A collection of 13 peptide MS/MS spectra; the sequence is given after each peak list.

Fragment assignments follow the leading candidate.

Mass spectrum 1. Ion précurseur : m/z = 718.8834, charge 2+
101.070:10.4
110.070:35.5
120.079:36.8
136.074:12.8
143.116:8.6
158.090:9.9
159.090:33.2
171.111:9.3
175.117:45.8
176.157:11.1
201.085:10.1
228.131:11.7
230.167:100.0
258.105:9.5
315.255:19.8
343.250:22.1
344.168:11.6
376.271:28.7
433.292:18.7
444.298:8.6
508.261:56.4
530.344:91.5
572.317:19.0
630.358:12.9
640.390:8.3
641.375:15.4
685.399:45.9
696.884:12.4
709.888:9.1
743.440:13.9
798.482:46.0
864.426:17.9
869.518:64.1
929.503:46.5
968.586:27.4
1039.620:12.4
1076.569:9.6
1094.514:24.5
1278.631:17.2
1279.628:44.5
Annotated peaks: tag ion = 230.167, y3 = 508.261, b7 = 929.503, y1 = 175.117, immonium F = 120.079, immonium W = 159.090, y9 = 1094.514, b1 = 343.250, a1 = 315.255, y7 = 864.426, b5 = 743.440, b4 = 630.358, y2-17 = 344.168, y1-17 = 158.090, b8 = 1076.569, b2 = 444.298
Putative IDs: {"[TMT6plex]-ITEGIADFWR": "confident, 99%"}
Modifications: a TMT 6/10/11-plex tag on the N-terminus; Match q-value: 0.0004; Measured neutral mass: 1435.752 Da; Order not fixed by the main ion series: A6-D7

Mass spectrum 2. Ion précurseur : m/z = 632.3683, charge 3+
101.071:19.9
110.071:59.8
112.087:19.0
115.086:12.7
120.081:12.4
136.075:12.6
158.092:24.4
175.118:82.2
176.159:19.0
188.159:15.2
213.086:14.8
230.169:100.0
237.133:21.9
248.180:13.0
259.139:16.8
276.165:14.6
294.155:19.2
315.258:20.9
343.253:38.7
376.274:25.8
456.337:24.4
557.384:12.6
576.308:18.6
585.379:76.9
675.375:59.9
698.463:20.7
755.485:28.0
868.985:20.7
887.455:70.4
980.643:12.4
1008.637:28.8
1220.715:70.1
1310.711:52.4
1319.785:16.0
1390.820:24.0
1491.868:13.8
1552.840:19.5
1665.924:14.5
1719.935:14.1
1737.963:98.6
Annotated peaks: tag ion = 230.169, y1 = 175.118, b3 = 585.379, y8 = 887.455, b9 = 1220.715, y6 = 675.375, y12 = 1310.711, b1 = 343.253, b7 = 1008.637, b5 = 755.485, y1-17 = 158.092, b2 = 456.337, b11 = 1390.820, a1 = 315.258, b4 = 698.463, immonium Q = 101.071, y14 = 1552.840, immonium R-17 = 112.087, y5 = 576.308, y2-17 = 259.139, b10 = 1319.785, internal PD = 213.086, y2 = 276.165, b12 = 1491.868, a3 = 557.384, a7 = 980.643
Putative IDs: {"[TMT6plex]-LLELGPRPDVATQTR": "confident, 99%"}
Modifications: a TMT 6/10/11-plex tag on the N-terminus; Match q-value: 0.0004; Measured neutral mass: 1894.083 Da; Order not fixed by the main ion series: P6-R7, P8-D9

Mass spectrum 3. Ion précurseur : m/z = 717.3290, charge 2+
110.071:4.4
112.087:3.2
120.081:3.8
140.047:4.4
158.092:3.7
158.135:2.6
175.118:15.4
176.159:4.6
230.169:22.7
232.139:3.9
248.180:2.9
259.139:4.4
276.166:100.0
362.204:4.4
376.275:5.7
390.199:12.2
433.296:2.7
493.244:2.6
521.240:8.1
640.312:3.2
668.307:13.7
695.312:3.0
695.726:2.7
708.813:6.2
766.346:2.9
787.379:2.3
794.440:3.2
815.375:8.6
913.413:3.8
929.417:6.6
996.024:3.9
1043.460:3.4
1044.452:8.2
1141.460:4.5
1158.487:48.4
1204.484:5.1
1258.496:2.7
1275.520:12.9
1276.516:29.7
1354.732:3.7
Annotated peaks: y2 = 276.166, b7 = 1158.487, tag ion = 230.169, y1 = 175.118, b3 = 668.307, b1 = 390.199, b4 = 815.375, y8 = 1044.452, b2 = 521.240, b5 = 929.417, precursor-17^2+ = 708.813, b7-17 = 1141.460, y2-17 = 259.139, a1 = 362.204, y7 = 913.413, immonium F = 120.081, y1-17 = 158.092, b6 = 1043.460, a3 = 640.312, immonium R-17 = 112.087, y6 = 766.346, a2 = 493.244, a4 = 787.379
Putative IDs: {"[TMT6plex]-C[Carbamidomethyl]MFFNNDTR": "confident, 99%"}
Modifications: a TMT 6/10/11-plex tag on the N-terminus and carbamidomethylation on C1; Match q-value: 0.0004; Measured neutral mass: 1432.643 Da; Order not fixed by the main ion series: none

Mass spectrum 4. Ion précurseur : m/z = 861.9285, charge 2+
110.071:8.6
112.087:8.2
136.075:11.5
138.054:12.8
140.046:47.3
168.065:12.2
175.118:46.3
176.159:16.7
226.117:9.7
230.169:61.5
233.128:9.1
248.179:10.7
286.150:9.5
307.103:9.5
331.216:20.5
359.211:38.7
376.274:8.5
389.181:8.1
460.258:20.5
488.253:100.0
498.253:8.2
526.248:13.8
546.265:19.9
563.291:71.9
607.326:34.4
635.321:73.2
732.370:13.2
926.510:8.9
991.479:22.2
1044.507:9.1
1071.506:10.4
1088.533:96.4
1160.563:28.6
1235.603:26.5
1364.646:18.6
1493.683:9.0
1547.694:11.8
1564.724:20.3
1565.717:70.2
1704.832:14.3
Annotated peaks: b2 = 488.253, y9 = 1088.533, b3 = 635.321, y4 = 563.291, tag ion = 230.169, y1 = 175.118, b1 = 359.211, a3 = 607.326, b8 = 1160.563, y10 = 1235.603, y8 = 991.479, a2 = 460.258, a1 = 331.216, y4-17 = 546.265, y11 = 1364.646, internal PPTTE = 526.248, b4 = 732.370, immonium Y = 136.075, y9-17 = 1071.506, y2-17 = 286.150, immonium R-17 = 112.087, internal PYQ = 389.181
Putative IDs: {"[TMT6plex]-EEFPPTTEPYQR": "confident, 99%"}
Modifications: a TMT 6/10/11-plex tag on the N-terminus; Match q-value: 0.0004; Measured neutral mass: 1721.842 Da; Order not fixed by the main ion series: P5-E8, P9-Q11

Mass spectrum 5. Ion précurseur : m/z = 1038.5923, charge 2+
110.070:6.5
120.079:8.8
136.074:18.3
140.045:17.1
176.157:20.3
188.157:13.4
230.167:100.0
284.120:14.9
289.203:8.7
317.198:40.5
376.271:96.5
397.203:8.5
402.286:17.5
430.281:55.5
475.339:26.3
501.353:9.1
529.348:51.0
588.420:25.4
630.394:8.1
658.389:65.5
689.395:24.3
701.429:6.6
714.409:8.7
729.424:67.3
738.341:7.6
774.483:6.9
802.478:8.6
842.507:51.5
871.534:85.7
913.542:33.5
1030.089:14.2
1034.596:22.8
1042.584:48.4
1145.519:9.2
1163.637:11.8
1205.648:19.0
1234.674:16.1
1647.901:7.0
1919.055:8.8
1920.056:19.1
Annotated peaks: tag ion = 230.167, y1 = 376.271, y6 = 871.534, b5 = 729.424, b4 = 658.389, b2 = 430.281, b6 = 842.507, b3 = 529.348, b8 = 1042.584, b1 = 317.198, b7 = 913.542, y2 = 475.339, y3 = 588.420, y7 = 1034.596, b9 = 1205.648, immonium Y = 136.074, a2 = 402.286, y9 = 1234.674, internal PGE = 284.120, y8 = 1163.637, a3 = 501.353, a1 = 289.203, internal PGEL = 397.203, a4 = 630.394, y5 = 774.483, a5 = 701.429
Putative IDs: {"[TMT6plex]-SLVEALAEYPGELVK[TMT6plex]": "probable, 90%"}
Modifications: a TMT 6/10/11-plex tag on the N-terminus and a TMT 6/10/11-plex tag on K15; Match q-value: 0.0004; Measured neutral mass: 2075.170 Da; Order not fixed by the main ion series: G11-E12

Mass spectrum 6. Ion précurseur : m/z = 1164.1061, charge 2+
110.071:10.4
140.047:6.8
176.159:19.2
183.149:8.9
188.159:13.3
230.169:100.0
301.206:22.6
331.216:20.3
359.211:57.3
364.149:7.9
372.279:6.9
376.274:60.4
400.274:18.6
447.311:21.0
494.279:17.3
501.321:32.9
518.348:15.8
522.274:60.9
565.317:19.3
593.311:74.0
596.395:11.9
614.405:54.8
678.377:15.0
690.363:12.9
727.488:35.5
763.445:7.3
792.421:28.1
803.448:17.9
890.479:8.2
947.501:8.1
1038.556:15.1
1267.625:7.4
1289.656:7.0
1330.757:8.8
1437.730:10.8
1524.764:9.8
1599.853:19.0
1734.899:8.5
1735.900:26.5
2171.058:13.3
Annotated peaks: tag ion = 230.169, b3 = 593.311, b2 = 522.274, y1 = 376.274, b1 = 359.211, y3-17 = 501.321, y5 = 792.421, y2 = 447.311, a1 = 331.216, a3 = 565.317, b5 = 803.448, a2 = 494.279, y3 = 518.348, y7 = 1038.556, y4 = 678.377, b4 = 690.363, y11 = 1437.730, y12 = 1524.764, y14 = 1734.899, b6 = 890.479, b7 = 947.501, y9 = 1267.625, b10 = 1289.656
Putative IDs: {"[TMT6plex]-EYAPISGLNDFVNC[Carbamidomethyl]AAK[TMT6plex]": "confident, 99%"}
Modifications: a TMT 6/10/11-plex tag on the N-terminus, carbamidomethylation on C14 and a TMT 6/10/11-plex tag on K17; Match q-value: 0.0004; Measured neutral mass: 2326.198 Da; Order not fixed by the main ion series: N9-D10, F11-V12

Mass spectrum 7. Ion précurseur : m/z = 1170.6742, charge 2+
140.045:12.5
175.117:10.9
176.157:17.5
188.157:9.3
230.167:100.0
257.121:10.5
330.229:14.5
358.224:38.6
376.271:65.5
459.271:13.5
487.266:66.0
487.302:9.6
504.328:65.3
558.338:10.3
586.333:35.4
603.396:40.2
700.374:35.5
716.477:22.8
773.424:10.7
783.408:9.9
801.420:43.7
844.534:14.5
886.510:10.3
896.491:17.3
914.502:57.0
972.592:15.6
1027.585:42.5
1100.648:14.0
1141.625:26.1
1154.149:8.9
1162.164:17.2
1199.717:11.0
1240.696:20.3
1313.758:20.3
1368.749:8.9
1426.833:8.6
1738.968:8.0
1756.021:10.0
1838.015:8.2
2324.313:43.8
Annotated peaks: tag ion = 230.167, b2 = 487.266, y1 = 376.271, y2 = 504.328, b6 = 914.502, b5 = 801.420, b7 = 1027.585, y3 = 603.396, b1 = 358.224, b4 = 700.374, b3 = 586.333, b8 = 1141.625, y4 = 716.477, b9 = 1240.696, y9 = 1313.758, b6-18 = 896.491, precursor-17^2+ = 1162.164, y6 = 972.592, y5 = 844.534, a1 = 330.229, y7 = 1100.648, a2 = 459.271, y8 = 1199.717, a5 = 773.424, internal QQ = 257.121, a3 = 558.338, a6 = 886.510, b5-18 = 783.408, y2-17 = 487.302, b10 = 1368.749, y10 = 1426.833
Putative IDs: {"[TMT6plex]-QEVNTLINVQQQLVQK[TMT6plex]": "confident, 99%"}
Modifications: a TMT 6/10/11-plex tag on the N-terminus and a TMT 6/10/11-plex tag on K16; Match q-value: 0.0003; Measured neutral mass: 2339.334 Da; Order not fixed by the main ion series: none

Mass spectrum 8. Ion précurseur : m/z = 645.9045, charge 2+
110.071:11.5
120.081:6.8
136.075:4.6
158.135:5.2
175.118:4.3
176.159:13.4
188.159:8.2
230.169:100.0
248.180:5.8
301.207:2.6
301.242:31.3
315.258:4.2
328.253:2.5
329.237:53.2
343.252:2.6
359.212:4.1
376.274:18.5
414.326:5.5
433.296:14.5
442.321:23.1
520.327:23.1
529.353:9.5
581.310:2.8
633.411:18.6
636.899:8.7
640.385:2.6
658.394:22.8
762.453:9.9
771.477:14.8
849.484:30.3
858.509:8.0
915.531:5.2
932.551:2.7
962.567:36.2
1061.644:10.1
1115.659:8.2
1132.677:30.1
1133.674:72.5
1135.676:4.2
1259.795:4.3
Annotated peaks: tag ion = 230.169, b1 = 329.237, y7 = 962.567, a1 = 301.242, y6 = 849.484, b2 = 442.321, y3 = 520.327, b4 = 658.394, y4 = 633.411, y1 = 376.274, b5 = 771.477, y2 = 433.296, y5 = 762.453, b3 = 529.353, precursor-18^2+ = 636.899, b6 = 858.509, a2 = 414.326, b7 = 915.531, b4-18 = 640.385
Putative IDs: {"[TMT6plex]-VISELSGK[TMT6plex]": "confident, 99%"}
Modifications: a TMT 6/10/11-plex tag on the N-terminus and a TMT 6/10/11-plex tag on K8; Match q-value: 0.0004; Measured neutral mass: 1289.794 Da; Order not fixed by the main ion series: none

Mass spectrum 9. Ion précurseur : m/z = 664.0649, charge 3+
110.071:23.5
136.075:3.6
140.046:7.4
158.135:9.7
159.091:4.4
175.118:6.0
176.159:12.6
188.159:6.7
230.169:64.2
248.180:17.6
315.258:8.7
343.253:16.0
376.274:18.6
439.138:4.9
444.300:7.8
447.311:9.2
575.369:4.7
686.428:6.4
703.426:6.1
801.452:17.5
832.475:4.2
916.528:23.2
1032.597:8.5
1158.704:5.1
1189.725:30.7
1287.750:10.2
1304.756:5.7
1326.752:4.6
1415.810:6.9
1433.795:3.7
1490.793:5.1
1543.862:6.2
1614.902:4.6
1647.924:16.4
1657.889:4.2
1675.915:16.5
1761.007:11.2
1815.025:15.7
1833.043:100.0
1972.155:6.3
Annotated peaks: tag ion = 230.169, y6 = 1189.725, y1 = 376.274, b5 = 801.452, y10 = 1647.924, b1 = 343.253, b7 = 1287.750, y2 = 447.311, a1 = 315.258, b2 = 444.300, b8 = 1415.810, b4 = 686.428, b9 = 1543.862, y4 = 703.426, y7 = 1304.756, b6 = 1158.704, y3 = 575.369, b10 = 1614.902, y5 = 832.475, y8 = 1433.795
Putative IDs: {"[TMT6plex]-LTLEDK[TMT6plex]EQQAK[TMT6plex]": "confident, 99%"}
Modifications: a TMT 6/10/11-plex tag on the N-terminus, a TMT 6/10/11-plex tag on K6 and a TMT 6/10/11-plex tag on K11; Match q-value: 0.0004; Measured neutral mass: 1989.173 Da; Order not fixed by the main ion series: none

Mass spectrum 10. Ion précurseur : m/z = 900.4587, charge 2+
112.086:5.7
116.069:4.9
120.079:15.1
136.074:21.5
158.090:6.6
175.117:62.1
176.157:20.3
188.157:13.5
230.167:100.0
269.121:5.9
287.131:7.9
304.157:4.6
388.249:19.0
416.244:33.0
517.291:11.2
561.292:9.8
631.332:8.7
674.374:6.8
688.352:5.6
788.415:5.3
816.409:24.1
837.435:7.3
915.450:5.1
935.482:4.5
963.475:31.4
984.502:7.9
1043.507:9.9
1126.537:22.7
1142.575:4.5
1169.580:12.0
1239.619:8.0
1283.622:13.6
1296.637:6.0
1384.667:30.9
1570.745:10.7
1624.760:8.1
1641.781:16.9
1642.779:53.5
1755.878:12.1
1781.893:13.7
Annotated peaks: tag ion = 230.167, y1 = 175.117, b1 = 416.244, b6 = 963.475, y12 = 1384.667, b5 = 816.409, b7 = 1126.537, immonium Y = 136.074, a1 = 388.249, immonium F = 120.079, y11 = 1283.622, y10 = 1169.580, b2 = 517.291, y5 = 561.292, b3 = 631.332, b8 = 1239.619, y8 = 984.502, y2-17 = 287.131, y7 = 837.435, y6 = 674.374, y1-17 = 158.090, b9 = 1296.637, immonium R-17 = 112.086, b4 = 688.352, a5 = 788.415, y2 = 304.157, a6 = 935.482
Putative IDs: {"[TMT6plex]-WTNGQFYLGTVER": "confident, 99%"}
Modifications: a TMT 6/10/11-plex tag on the N-terminus; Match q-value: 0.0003; Measured neutral mass: 1798.903 Da; Order not fixed by the main ion series: T10-V11

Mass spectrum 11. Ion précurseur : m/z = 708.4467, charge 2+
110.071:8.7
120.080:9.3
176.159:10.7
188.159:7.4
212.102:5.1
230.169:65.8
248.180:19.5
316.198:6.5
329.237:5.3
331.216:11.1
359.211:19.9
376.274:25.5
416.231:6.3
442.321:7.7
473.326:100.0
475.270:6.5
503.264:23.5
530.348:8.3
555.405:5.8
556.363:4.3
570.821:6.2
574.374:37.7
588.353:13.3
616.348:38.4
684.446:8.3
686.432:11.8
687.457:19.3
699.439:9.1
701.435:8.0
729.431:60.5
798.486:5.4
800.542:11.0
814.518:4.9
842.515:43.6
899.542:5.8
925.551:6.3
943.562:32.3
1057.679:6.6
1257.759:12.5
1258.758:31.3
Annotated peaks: y2 = 473.326, tag ion = 230.169, b5 = 729.431, b6 = 842.515, b4 = 616.348, y3 = 574.374, b7 = 943.562, y1 = 376.274, b3 = 503.264, b1 = 359.211, y4 = 687.457, a4 = 588.353, a1 = 331.216, y5 = 800.542, precursor-18^2+ = 699.439, a5 = 701.435, y8 = 1057.679, a3 = 475.270, b2 = 416.231, b7-18 = 925.551, a6 = 814.518, y3-18 = 556.363
Putative IDs: {"[TMT6plex]-EGSLLITPK[TMT6plex]": "confident, 99%"}
Modifications: a TMT 6/10/11-plex tag on the N-terminus and a TMT 6/10/11-plex tag on K9; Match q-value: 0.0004; Measured neutral mass: 1414.879 Da; Order not fixed by the main ion series: none

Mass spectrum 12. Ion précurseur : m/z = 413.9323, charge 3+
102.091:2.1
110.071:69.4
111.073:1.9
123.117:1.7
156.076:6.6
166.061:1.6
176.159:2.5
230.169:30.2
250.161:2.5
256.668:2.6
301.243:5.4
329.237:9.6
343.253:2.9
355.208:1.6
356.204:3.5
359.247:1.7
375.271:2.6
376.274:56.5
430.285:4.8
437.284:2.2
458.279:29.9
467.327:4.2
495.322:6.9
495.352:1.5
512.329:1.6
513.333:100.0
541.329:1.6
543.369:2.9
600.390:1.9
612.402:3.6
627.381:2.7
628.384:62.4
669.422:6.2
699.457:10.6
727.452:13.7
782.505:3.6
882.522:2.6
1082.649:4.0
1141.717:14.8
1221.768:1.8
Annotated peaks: y2 = 513.333, immonium H = 110.071, b4 = 628.384, y1 = 376.274, tag ion = 230.169, b2 = 458.279, b5 = 727.452, a5 = 699.457, b1 = 329.237, y2-18 = 495.322, y4 = 669.422, a1 = 301.243, a2 = 430.285, y3 = 612.402, y5 = 782.505, a3 = 543.369, immonium H isotope = 111.073, a4 = 600.390, y1-17 = 359.247
Putative IDs: {"[TMT6plex]-VELGVHK[TMT6plex]": "confident, 99%"}
Modifications: a TMT 6/10/11-plex tag on the N-terminus and a TMT 6/10/11-plex tag on K7; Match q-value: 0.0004; Measured neutral mass: 1238.775 Da; Order not fixed by the main ion series: none

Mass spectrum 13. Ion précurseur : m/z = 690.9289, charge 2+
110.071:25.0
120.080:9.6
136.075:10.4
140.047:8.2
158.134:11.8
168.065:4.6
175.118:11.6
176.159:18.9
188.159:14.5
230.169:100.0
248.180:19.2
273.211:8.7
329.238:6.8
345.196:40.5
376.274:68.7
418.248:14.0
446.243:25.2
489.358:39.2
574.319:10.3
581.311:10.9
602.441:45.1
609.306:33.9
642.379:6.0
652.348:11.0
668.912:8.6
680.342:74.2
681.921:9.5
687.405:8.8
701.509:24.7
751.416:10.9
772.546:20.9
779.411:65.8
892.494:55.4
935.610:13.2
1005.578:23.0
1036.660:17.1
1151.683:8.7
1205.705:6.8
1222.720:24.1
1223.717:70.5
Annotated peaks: tag ion = 230.169, b4 = 680.342, y1 = 376.274, b5 = 779.411, b6 = 892.494, y3 = 602.441, b1 = 345.196, y2 = 489.358, b3 = 609.306, b2 = 446.243, y4 = 701.509, b7 = 1005.578, y5 = 772.546, y7 = 1036.660, a2 = 418.248, y6 = 935.610, a4 = 652.348, a3 = 581.311, a5 = 751.416, immonium Y = 136.075, precursor-18^2+ = 681.921
Putative IDs: {"[TMT6plex]-DTYAVLLK[TMT6plex]": "confident, 99%"}
Modifications: a TMT 6/10/11-plex tag on the N-terminus and a TMT 6/10/11-plex tag on K8; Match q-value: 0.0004; Measured neutral mass: 1379.843 Da; Order not fixed by the main ion series: none

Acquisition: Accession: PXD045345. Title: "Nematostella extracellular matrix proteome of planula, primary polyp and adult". The sample is from Nematostella vectensis. Proteolysis: trypsin. Data were collected on Q Exactive.